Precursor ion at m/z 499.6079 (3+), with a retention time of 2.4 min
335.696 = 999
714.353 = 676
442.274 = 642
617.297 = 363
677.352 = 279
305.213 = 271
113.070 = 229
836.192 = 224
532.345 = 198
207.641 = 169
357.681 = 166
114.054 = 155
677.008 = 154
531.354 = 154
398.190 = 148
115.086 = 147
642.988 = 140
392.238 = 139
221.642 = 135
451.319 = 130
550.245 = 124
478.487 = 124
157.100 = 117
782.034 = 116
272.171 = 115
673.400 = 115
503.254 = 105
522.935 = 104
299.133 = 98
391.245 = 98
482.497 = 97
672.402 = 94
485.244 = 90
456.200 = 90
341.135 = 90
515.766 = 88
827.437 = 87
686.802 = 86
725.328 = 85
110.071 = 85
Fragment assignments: 110.071 [imm. H] | 221.642 [b1++] | 305.213 [whole tag] | 335.696 [b3++] | 357.681 [y6++] | 392.238 [b4++] | 442.274 [b1] | 485.244 [y4-H2O] | 503.254 [y4] | 617.297 [y5] | 714.353 [y6] | 827.437 [y7]
Peptide call: [+304.2071]-HIDLPNEQAR 98%
PTMs: a TMTpro tag on the N-terminus | Molecular formula: C58[13C]7H106N18[15N]2O20 | Precursor mass error: -3.3 ppm | Protein match: 26S proteasome regulatory subunit 10B (PSMC6, P62333) | Protein positions: 300-309 | Measured neutral mass: 1495.802 Da | Termini: one end was not made by the enzyme | Residues whose order the peaks leave open: I2-D3, E7-R10

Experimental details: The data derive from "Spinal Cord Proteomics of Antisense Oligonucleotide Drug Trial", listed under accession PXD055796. The analysed material came from Homo sapiens. The sample: run type: fraction series; material: spinal cord tissue; extract: high-pH reversed-phase peptide fraction; fraction: 56. Enzyme: trypsin. The peptide ions were fragmented by HCD; the mass spectrometer was Orbitrap Astral.